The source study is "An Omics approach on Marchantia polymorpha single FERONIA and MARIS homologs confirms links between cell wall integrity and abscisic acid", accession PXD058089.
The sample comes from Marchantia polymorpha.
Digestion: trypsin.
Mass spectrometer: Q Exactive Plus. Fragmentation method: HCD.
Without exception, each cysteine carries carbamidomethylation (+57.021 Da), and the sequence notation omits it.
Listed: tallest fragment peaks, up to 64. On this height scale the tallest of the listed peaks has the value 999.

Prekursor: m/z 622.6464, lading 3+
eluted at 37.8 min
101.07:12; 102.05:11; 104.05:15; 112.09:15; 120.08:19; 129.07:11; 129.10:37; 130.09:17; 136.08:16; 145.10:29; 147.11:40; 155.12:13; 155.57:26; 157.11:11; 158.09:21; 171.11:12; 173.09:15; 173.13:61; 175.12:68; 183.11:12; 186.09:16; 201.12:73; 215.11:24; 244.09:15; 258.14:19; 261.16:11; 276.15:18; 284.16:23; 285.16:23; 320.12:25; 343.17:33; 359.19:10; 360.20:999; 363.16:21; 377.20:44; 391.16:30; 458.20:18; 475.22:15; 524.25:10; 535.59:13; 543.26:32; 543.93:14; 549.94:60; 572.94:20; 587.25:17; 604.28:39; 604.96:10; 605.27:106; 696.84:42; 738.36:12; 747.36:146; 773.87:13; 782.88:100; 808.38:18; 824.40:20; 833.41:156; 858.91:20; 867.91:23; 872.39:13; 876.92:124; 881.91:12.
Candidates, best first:
#1 LSTATTRPTEGGSMVTEK (confidence 99%)
Chemical formula: C76H132N22O30S
Theoretical neutral mass: 1864.9200 Da
Precursor mass error: -1.4 ppm
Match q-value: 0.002
Observed mass: 1864.917 Da
Assigned peaks: {"147.11": "y1", "276.15": "y2", "377.20": "y3", "808.38": "y8", "696.84": "y13++", "747.36": "y14++", "782.88": "y15++", "833.41": "y16++", "876.92": "y17++", "201.12": "b2", "129.10": "y1-H2O", "130.09": "y1-NH3", "258.14": "y2-H2O", "359.19": "y3-H2O", "738.36": "y14-H2O++", "773.87": "y15-H2O++", "824.40": "y16-H2O++", "867.91": "y17-H2O++", "183.11": "b2-H2O", "284.16": "b3-H2O", "173.13": "a2", "244.09": "internal EGG", "102.05": "immonium E", "104.05": "immonium M", "112.09": "immonium R-NH3"}